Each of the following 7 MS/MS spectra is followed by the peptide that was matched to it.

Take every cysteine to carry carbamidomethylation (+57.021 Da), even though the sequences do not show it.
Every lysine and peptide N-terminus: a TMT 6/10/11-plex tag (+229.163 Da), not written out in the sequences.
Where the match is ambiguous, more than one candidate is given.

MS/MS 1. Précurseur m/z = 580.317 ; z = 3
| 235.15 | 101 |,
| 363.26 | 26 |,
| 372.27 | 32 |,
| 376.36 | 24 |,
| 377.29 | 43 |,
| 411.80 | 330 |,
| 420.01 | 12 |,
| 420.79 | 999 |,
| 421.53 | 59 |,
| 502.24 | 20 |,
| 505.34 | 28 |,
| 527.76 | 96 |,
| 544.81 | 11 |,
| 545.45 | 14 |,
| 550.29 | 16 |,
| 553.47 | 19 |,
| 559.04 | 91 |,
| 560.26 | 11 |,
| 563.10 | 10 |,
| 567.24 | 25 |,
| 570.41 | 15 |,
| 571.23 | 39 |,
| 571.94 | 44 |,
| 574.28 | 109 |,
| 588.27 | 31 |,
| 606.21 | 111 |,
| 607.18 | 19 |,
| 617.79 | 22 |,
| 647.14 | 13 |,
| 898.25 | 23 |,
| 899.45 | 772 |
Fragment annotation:
y1+ +K 376.36
y2+ +E 505.34
y3+ +T 606.21
y4++ +H 372.27
y5++ +P 420.79
b6+ 899.45
b8++ +PH 567.24
b9++ +T 617.79
y3-H2O+ 588.27
y5-H2O++ 411.80
prec-H2O+++ 574.28
y3+ isotope 607.18
Peptide candidates:
* SELPQDPHTEK 0.99
Mods: only the fixed ones
Molecular formula: C70[13C]8H125N17[15N]2O25
Explained intensity: 79%
Observed mass: 1737.929 Da

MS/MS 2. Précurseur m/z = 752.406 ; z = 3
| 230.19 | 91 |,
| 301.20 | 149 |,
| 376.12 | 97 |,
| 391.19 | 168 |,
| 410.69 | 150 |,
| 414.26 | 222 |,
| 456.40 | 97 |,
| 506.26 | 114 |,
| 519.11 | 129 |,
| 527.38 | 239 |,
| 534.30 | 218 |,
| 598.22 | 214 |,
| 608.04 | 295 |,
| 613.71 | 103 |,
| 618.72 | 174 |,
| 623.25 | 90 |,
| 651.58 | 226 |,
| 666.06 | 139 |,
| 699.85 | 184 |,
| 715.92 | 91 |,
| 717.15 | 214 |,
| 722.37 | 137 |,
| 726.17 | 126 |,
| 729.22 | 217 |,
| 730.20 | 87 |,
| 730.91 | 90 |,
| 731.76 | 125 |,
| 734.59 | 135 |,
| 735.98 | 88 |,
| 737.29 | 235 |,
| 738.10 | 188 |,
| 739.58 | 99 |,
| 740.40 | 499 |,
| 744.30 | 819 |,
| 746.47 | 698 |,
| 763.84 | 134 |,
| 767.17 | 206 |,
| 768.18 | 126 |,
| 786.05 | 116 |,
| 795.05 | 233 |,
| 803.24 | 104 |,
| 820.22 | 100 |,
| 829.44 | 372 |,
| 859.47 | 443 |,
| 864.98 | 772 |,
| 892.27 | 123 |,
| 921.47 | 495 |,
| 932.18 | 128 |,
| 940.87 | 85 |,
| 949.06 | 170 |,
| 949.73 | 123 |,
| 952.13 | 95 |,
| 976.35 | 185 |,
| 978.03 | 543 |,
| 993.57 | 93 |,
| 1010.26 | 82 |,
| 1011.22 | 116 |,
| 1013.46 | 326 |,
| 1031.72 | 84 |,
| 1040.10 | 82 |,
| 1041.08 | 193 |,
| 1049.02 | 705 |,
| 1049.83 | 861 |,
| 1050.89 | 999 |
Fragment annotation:
y1+ +K 376.12
y10++ 763.84
y11++ +M 829.44
y12++ +A 864.98
y13++ +L 921.47
y14++ +L 978.03
b1+ +A 301.20
b2+ +L 414.26
b3+ +L 527.38
b4+ +A 598.22
b5+ +M 729.22
b6+ +Y 892.27
b7+ +T 993.57
y4+ or y11-H2O++ 820.22
prec-H2O+++ 746.47
b5+ isotope 730.20
Peptide candidates:
* ALLAMYTNQAEQCRK 0.99
Mods: only the fixed ones
Molecular formula: C91[13C]8H165N25[15N]2O28S2
Explained intensity: 30%
Observed mass: 2254.196 Da

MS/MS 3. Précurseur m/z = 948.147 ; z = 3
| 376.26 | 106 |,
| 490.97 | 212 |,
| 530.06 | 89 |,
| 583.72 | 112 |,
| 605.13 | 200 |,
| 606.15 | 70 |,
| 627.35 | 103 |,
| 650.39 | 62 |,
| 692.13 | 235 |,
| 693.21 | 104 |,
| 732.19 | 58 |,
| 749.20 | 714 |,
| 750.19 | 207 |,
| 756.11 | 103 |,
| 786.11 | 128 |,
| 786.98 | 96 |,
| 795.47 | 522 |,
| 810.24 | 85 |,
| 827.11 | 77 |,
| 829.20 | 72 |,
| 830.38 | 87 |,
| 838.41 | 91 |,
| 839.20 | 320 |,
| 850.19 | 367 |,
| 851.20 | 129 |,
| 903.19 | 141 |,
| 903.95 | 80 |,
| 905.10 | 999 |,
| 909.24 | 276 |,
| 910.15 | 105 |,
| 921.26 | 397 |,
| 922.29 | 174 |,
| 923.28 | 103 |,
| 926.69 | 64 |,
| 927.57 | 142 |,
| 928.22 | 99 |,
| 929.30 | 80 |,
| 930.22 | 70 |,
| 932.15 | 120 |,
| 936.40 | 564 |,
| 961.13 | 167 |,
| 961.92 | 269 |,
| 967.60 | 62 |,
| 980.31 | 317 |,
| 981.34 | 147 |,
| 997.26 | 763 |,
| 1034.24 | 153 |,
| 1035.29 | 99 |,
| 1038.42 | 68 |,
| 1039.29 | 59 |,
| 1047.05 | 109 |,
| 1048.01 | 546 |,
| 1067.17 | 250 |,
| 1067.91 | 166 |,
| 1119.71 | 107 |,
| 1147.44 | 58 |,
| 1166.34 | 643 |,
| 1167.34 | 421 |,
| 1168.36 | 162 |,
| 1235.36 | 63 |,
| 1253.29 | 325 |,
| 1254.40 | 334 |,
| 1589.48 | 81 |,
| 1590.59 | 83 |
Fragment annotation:
y2+ +DK 490.97
y3+ +N 605.13
y4+ +S 692.13
y5+ +G 749.20
y6+ +T 850.19
y7+ +A 921.26
y8+ +L 1034.24
y9+ +L 1147.44
y13+ 1589.48
y13++ 795.47
y15++ +WS 932.15
y16++ +A 967.60
b5+ 810.24
b6+ +V 909.24
b7+ +A 980.31
b8+ +W 1166.34
b8++ 583.72
b9+ +S 1253.29
b11++ +PC 756.11
b14++ +GQL 905.10
b15++ +L 961.13
b16++ +A 997.26
b19++ +TGS 1119.71
y5-NH3+ 732.19
y7-H2O+ 903.19
b17-H2O++ 1038.42
y14++ or b13-H2O++ 839.20
y3+ isotope 606.15
y4+ isotope 693.21
y5+ isotope 750.19
y6+ isotope 851.20
b6+ isotope 910.15
y7+ isotope 922.29
b7+ isotope 981.34
y8+ isotope 1035.29
b8+ isotope 1167.34
y13+ isotope 1590.59
Peptide candidates:
* GSIYCVAWSPCGQLLATGSNDK 0.99
Mods: only the fixed ones
Molecular formula: C118[13C]8H198N30[15N]2O38S2
Explained intensity: 69%
Observed mass: 2841.419 Da

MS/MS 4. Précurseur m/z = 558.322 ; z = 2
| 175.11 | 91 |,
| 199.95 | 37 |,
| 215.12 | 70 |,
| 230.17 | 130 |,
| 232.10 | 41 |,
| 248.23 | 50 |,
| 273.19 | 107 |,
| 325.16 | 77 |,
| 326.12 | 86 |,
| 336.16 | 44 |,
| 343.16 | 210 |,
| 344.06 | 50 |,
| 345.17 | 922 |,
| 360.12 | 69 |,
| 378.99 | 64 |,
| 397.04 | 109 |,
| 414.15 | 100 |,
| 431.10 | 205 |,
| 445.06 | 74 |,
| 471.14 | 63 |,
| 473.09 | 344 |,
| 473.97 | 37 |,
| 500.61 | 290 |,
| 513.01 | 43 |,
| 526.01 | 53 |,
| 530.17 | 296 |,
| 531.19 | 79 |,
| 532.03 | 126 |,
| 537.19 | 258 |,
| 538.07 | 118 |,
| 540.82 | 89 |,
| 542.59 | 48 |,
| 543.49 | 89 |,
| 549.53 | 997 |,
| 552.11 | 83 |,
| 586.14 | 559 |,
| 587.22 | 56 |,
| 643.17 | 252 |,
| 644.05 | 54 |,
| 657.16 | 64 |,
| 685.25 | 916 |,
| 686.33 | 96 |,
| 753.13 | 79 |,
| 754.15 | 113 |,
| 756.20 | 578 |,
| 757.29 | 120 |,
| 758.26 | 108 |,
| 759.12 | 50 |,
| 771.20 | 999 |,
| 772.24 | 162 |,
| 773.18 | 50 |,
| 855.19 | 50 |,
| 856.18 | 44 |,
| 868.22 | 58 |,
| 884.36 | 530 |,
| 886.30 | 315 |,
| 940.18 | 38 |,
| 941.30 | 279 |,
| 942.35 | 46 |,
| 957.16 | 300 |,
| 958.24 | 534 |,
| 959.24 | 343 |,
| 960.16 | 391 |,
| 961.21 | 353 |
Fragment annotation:
y1+ +R 175.11
y2+ +G 232.10
y3+ +Q 360.12
y4+ +A 431.10
y5+ +V 530.17
y6+ +I 643.17
y7+ +Q 771.20
b1+ +D 345.17
b2+ +Q 473.09
b3+ +I 586.14
b4+ +V 685.25
b5+ +A 756.20
b6+ +Q 884.36
b7+ +G 941.30
y4-NH3+ 414.15
a2+ 445.06
prec-H2O++ 549.53
b2+ isotope 473.97
y5+ isotope 531.19
b3+ isotope 587.22
y6+ isotope 644.05
b4+ isotope 686.33
b5+ isotope 757.29
y7+ isotope 772.24
b7+ isotope 942.35
Peptide candidates:
* DQIVAQGR 0.99
Mods: only the fixed ones
Molecular formula: C44[13C]4H83N14[15N]O15
Explained intensity: 60%
Observed mass: 1114.629 Da

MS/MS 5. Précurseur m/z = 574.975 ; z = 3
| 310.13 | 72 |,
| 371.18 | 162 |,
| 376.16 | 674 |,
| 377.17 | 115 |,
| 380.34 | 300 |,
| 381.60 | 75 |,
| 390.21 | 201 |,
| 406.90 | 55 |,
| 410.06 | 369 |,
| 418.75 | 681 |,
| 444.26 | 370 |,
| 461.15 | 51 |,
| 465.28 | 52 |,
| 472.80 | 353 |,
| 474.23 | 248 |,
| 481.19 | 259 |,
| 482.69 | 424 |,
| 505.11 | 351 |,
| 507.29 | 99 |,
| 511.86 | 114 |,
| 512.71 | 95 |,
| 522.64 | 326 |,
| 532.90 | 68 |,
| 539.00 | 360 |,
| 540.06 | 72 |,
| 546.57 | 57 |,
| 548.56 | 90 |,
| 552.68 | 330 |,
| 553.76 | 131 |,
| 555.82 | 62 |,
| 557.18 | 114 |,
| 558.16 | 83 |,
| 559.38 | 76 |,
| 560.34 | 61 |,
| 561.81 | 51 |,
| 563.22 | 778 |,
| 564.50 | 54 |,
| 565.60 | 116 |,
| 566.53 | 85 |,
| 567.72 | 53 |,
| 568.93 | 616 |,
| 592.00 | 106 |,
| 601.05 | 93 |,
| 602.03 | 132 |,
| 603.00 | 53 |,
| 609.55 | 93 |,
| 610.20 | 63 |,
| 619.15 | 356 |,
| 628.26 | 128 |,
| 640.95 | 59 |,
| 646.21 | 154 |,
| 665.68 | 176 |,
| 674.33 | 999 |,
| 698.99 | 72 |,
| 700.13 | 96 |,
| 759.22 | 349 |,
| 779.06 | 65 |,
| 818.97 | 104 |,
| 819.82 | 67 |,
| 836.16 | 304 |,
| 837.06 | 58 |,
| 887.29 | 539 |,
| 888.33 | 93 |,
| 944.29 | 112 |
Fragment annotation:
y1+ +K 376.16
y2+ +E 505.11
y3+ +N 619.15
y3++ 310.13
y4+ +C 779.06
y4++ 390.21
y5+ +G 836.16
y5++ 418.75
y6++ +Q 482.69
y7++ +L 539.00
b4+ 646.21
b5+ +L 759.22
b5++ 380.34
b6+ +Q 887.29
b6++ 444.26
b7+ +G 944.29
b7++ 472.80
b8++ +C 552.68
b9++ +N 609.55
b10++ +E 674.33
b4-H2O+ 628.26
b5-H2O++ 371.18
prec-H2O+++ 568.93
y1+ isotope 377.17
y5+ isotope 837.06
b6+ isotope 888.33
Peptide candidates:
* TLDSLQGCNEK 0.99
Mods: only the fixed ones
Molecular formula: C66[13C]8H125N17[15N]2O25S
Explained intensity: 64%
Observed mass: 1721.903 Da

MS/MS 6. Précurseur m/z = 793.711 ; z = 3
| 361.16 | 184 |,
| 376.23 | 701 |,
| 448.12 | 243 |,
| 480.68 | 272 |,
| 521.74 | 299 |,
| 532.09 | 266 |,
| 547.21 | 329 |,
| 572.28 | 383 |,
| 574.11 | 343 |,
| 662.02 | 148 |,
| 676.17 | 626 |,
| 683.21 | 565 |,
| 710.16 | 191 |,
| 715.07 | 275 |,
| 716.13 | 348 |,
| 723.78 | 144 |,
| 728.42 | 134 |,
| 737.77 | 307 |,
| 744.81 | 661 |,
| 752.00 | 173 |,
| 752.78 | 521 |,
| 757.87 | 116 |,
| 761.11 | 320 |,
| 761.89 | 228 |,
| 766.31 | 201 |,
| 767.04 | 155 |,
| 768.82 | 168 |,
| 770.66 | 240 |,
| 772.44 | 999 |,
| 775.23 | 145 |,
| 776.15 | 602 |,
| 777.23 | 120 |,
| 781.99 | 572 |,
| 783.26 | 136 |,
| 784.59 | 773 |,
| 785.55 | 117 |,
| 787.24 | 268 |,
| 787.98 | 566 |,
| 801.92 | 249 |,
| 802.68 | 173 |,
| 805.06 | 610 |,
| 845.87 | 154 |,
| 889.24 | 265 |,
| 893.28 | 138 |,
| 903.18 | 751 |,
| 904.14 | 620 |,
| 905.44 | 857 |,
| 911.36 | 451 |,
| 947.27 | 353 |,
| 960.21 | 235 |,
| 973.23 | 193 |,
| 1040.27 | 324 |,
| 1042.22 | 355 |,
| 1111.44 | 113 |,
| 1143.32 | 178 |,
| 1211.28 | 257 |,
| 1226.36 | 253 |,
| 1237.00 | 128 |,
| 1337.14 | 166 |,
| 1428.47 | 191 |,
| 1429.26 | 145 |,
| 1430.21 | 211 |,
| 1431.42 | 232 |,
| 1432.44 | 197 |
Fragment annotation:
y3+ +SVR 361.16
y5+ +VN 574.11
y7+ +SD 776.15
y8+ +E 905.44
y9+ +H 1042.22
y9++ 521.74
y10+ +T 1143.32
y10++ 572.28
y12++ +FE 710.16
b4+ 662.02
b5+ +V 761.11
b6+ +Q 889.24
b7+ +A 960.21
b11++ 737.77
b13++ +ES 845.87
b14++ +D 903.18
y7+ isotope 777.23
Peptide candidates:
* SGQCVQAFETHESDVNSVR 0.99
Mods: only the fixed ones
Molecular formula: C95[13C]4H156N29[15N]O36S
Explained intensity: 28%
Observed mass: 2378.111 Da

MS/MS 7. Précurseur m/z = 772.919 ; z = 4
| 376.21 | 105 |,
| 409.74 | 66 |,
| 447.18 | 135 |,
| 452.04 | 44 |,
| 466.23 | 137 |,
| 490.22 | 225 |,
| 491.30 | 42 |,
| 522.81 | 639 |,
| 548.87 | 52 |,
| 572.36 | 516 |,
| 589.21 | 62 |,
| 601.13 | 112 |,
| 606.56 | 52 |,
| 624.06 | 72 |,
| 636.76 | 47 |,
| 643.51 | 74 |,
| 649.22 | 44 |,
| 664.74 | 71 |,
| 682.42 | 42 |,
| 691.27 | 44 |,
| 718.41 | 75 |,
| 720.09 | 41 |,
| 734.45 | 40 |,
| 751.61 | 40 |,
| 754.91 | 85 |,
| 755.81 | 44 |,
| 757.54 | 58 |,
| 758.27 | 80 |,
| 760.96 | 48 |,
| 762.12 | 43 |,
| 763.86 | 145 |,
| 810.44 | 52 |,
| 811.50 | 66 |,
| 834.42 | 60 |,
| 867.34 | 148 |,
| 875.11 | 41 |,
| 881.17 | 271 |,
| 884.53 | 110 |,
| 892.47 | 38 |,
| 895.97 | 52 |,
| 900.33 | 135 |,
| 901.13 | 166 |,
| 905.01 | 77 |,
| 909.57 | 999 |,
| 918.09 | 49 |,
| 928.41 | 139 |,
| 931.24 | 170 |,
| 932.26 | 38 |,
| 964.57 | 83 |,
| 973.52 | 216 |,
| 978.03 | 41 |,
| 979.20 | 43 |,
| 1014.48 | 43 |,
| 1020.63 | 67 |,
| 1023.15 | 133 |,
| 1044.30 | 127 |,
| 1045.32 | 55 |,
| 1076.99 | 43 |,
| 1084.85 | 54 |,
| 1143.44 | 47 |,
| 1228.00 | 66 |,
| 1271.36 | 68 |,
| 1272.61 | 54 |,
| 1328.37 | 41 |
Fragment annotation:
y1+ +K 376.21
y2+ +N 490.22
y3+ +V 589.21
y14++ 909.57
y15++ +Q 973.52
y16++ +V 1023.15
b3+ +ACY 624.06
b6+ +PPL 931.24
b6++ 466.23
b7+ +I 1044.30
b7++ 522.81
b8+ +V 1143.44
y15-H2O++ 964.57
b8++ or y3-NH3+ 572.36
y6-H2O+ or y14-H2O++ 900.33
y2+ isotope 491.30
b6+ isotope 932.26
b7+ isotope 1045.32
Peptide candidates:
* ACYPPLIVQPCSEVLTLTNNVNK 0.90
Mods: only the fixed ones
Molecular formula: C131[13C]8H228N32[15N]2O40S2
Explained intensity: 54%
Observed mass: 3087.647 Da

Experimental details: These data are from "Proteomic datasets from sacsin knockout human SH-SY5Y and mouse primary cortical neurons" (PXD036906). Sample source (organism): Mus musculus. The protease here was trypsin. These are CID spectra. Fragment m/z values are accurate only to about 0.5.